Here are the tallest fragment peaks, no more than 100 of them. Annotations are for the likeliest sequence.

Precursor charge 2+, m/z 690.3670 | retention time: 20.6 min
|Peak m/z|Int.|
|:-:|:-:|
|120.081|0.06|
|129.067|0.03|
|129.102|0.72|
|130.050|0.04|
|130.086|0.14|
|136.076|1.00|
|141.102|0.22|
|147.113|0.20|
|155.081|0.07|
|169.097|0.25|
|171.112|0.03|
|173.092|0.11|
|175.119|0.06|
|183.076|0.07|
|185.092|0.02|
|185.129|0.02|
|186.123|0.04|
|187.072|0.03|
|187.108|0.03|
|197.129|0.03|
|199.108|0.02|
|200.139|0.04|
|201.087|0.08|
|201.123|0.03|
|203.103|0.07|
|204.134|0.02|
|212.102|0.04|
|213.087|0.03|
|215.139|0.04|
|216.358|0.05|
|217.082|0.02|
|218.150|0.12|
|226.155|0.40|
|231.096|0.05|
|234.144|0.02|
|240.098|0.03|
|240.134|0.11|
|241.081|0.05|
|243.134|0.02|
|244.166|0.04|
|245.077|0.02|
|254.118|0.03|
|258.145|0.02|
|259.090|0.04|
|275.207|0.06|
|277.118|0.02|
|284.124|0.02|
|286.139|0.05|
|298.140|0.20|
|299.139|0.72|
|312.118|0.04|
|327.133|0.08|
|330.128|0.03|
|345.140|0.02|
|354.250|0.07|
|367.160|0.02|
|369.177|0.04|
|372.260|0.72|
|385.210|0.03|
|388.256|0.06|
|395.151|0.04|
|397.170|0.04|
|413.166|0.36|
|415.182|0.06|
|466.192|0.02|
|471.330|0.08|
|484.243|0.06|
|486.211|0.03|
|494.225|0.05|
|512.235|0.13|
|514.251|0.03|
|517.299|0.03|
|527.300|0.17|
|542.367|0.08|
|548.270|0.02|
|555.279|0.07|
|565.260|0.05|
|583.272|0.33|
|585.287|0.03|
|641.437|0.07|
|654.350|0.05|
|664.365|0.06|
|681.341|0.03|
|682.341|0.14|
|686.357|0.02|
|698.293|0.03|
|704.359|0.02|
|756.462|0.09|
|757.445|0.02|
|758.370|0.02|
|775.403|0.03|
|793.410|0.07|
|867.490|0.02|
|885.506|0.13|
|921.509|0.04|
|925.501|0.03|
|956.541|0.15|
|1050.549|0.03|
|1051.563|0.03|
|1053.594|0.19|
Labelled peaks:
136.076  imm Y
372.260  y3
299.139  a2
129.102  y1-H2O
226.155  int(PK)
413.166  int(PAED)
583.272  int(PAEDVA)
169.097  int(PA)
141.102  int(PA-CO)
147.113  y1
298.140  int(PAE)
1053.594  y10
527.300  y10^2+
956.541  y9
130.086  y1-NH3
885.506  y8
512.235  int(PAEDV)
756.462  y7
542.367  y5
327.133  b2
471.330  y4
641.437  y6
354.250  y3-H2O
415.182  int(AEDV)
275.207  y2
286.139  int(DVA)
197.129  int(VP)
171.112  int(VA)
385.210  int(DVAV)
245.077  int(ED)
867.490  y8-H2O
217.082  int(ED-CO)
Leading candidate: YYPAEDVAVPKK
Probability correct: 99%
Molecular formula: C65H98N14O19
Calculated monoisotopic mass: 1378.7133 Da
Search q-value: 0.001
Protein match: 60S ribosomal protein L6 (AA0117_g6467, A0A177DLR6)
Residues: 32-43
Probably mixed in: EAEEKEFEGLAK (2+), giving b2 201.087, y2 218.150, b3 330.128, y4 388.256, y5 517.299, y6 664.365, y7 793.410, y8 921.509, y9 1050.549

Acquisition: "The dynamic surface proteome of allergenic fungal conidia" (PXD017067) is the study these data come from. Sample conditions: organism: Alternaria alternata; material: resting conidia. The proteins had been digested by trypsin. The spectra were recorded on Q Exactive.